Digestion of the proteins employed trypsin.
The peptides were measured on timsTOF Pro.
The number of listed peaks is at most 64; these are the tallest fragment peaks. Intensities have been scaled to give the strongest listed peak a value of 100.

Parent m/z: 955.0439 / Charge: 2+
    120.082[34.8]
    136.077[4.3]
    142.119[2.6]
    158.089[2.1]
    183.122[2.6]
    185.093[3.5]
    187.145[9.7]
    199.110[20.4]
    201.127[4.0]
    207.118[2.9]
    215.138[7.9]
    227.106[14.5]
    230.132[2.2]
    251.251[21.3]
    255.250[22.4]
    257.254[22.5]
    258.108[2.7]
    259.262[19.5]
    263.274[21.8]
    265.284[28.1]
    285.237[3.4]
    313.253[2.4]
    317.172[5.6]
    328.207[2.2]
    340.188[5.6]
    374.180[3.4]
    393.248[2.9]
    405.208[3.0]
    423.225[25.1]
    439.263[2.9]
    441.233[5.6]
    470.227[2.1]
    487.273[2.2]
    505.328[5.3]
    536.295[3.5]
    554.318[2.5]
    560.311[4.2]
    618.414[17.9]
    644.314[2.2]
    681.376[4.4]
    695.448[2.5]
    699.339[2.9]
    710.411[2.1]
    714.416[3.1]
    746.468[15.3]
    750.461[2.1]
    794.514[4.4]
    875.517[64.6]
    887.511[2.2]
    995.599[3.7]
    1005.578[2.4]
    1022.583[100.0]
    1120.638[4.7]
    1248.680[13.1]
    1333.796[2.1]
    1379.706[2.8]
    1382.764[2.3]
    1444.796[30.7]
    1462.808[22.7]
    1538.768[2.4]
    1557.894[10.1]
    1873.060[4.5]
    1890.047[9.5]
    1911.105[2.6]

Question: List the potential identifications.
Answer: [+304.2071]-SIIQEFPEITILTT
ID confidence: firm

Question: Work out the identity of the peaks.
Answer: 887.511 [y8], 505.328 [b2], 618.414 [b3], 746.468 [b4], 875.517 [b5], 1022.583 [b6], 1248.680 [b8], 1462.808 [b10], 1444.796 [b10-18], 1557.894 [b11-18], 187.145 [int(IT-28)], 215.138 [int(IT)], 258.108 [int(QE)], 340.188 [int(PEI)], 441.233 [int(PEIT)], 554.318 [int(PEITI)], 120.082 [immonium F]

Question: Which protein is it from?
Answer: Uracil phosphoribosyltransferase homolog (Uprt, A0A8C2LBP5), residues 275 to 288 (other genes whose proteins hold it: 1).

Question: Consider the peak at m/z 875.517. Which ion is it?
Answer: m/z 875.517, ion b5, the first 5 residues (SIIQE), charge 1+.

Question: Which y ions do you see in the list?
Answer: y8.